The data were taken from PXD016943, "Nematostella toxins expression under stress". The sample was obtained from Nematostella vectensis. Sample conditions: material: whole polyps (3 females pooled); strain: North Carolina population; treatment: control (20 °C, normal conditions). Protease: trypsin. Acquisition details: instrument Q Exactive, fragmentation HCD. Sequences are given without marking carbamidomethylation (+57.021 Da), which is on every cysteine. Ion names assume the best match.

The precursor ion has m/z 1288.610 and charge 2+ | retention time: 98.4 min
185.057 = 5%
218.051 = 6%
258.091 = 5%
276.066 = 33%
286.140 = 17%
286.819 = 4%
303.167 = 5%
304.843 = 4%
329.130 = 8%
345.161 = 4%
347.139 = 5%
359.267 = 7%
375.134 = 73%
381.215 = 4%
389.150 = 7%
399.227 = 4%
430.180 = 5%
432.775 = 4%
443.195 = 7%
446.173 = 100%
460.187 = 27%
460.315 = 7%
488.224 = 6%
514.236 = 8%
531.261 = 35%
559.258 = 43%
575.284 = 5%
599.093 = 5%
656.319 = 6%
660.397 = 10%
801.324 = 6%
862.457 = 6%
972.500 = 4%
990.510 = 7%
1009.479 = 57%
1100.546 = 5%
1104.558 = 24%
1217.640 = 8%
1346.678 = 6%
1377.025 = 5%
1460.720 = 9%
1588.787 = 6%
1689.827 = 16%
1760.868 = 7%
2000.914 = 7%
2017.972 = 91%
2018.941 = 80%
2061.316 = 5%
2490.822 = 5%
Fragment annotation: 359.267 y3; 460.315 y4; 660.397 y6; 862.457 y8; 990.510 y9; 1104.558 y10; 1217.640 y11; 1346.678 y12; 1460.720 y13; 1588.787 y14; 1689.827 y15; 1760.868 y16; 2017.972 y18; 1009.479 y18++; 276.066 b2; 375.134 b3; 446.173 b4; 559.258 b5; 656.319 b6; 972.500 y9-H2O; 2000.914 y18-NH3; 347.139 a3; 531.261 a5; 258.091 int PC; 286.140 int DVA; 329.130 int PCA; 399.227 int DVAL; 430.180 int PCAT
ID: CDVALPCATQNEINQSDAETLVK (confident)
Mods: only the fixed ones
Elemental formula: C105H174N30O41S2
Monoisotopic mass: 2575.1894 Da
Matched intensity: 74%
Bond coverage: 17 of 22
Order taken from the database: C1-D2, S16-D17, A18-E19, L21-K23